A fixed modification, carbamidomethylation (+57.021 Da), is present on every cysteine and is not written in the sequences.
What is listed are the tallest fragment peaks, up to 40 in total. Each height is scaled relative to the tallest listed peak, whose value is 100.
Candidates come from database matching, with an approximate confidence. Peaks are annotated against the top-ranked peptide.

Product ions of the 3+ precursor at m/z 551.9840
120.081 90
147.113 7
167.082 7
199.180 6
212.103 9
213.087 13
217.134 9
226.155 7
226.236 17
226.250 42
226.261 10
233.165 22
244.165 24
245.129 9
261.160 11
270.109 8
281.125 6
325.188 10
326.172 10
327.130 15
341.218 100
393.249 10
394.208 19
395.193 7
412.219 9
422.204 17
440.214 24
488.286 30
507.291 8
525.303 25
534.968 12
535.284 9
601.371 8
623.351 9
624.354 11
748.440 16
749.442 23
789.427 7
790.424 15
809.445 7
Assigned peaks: y1 +K 147.113, y2 +P 244.165, y3 +P 341.218, y4 +F 488.286, y5 +I 601.371, y6 +F 748.440, b7 623.351, y2-H2O 226.155, y9-H2O++ 507.291, b9-H2O 789.427, PN internal 212.103, FP-CO internal 217.134, FI-CO internal 233.165, FP internal 245.129, FI internal 261.160, PNL internal 325.188, Imm-F 120.081
Proposed sequence: APNLLGGPSVFIFPPK 0.90
Modifications: none; Mass error: +0.7 ppm; Explained intensity: 54%; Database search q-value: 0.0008; Cleavage: one end was not made by the enzyme; Stretches of unproven order: A1-G7, P8-V10

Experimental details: Sample source (organism): Homo sapiens. Peptides were produced with trypsin as the protease. Fragment spectra were generated by HCD and measured on Orbitrap Exploris 480.